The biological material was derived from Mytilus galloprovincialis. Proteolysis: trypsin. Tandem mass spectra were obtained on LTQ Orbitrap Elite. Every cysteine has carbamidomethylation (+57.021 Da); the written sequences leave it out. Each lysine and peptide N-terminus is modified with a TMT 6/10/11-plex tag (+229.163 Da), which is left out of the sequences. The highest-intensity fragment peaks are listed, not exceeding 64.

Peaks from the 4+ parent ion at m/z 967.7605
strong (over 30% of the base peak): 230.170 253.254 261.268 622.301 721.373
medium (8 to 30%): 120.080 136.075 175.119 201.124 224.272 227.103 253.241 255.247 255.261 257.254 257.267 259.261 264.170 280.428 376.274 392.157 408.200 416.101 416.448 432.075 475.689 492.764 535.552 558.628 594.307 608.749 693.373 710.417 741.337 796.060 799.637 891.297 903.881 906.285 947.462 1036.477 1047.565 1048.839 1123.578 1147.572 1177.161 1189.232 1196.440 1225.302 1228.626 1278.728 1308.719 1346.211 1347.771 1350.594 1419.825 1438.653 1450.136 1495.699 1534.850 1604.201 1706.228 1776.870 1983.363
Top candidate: DNYVPEISFIDQNDIIEVDPDTKEMLK
Confidence: highly likely
Formula: C164[13C]12H278N35[15N]3O56S | Calculated mass: 3867.0108 Da | Precursor mass error: +0.5 ppm | Intensity explained: 31% | Backbone bonds with an ion: 7 of 26 | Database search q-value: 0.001 | Source protein: Small ribosomal subunit protein eS17 (MGAL_10B054150, A0A8B6CSI5) | Location: 82-108 | Order taken from the database: D1-Y3, P5-E6, I7-S8, F9-V18, P20-L26
Fragment matches:
376.274  y1
1419.825  y8
710.417  y8++
1534.850  y9
622.301  b3
721.373  b4
947.462  b6
1147.572  b8
594.307  a3
693.373  a4
120.080  F immonium
136.075  Y immonium
230.170  intact tag